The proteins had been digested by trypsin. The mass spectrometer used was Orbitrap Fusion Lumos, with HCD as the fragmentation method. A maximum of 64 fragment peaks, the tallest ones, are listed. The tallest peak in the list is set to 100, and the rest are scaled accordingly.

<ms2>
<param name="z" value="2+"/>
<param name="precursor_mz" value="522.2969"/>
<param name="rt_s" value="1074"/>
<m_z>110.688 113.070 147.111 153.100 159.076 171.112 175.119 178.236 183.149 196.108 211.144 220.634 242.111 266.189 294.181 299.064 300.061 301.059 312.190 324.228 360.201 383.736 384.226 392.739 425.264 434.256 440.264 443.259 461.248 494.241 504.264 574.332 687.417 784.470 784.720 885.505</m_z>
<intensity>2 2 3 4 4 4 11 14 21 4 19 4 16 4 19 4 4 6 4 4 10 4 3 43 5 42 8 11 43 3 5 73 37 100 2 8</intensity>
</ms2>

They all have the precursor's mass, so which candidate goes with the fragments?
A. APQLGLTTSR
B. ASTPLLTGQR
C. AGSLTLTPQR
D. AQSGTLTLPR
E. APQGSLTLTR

Option: B; peptide: ASTPLLTGQR. Count the b and y ions that match: 1 for A, 10 for B, 1 for C, 1 for D and 1 for E.

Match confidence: almost certain
Ions assigned:
784.470: y(7)
574.332: y(5)
392.739: y(7) 2+
461.248: y(4)
434.256: y(8)-H2O 2+
687.417: y(6)
183.149: int(PL-CO)
211.144: int(PL)
294.181: int(TPL-H2O)
242.111: b(3)-H2O
175.119: y(1)
443.259: y(8) 2+
360.201: y(3)
885.505: y(8)
312.190: int(TPL)
383.736: y(7)-H2O 2+
324.228: int(PLL)
159.076: b(2)
384.226: y(7)-NH3 2+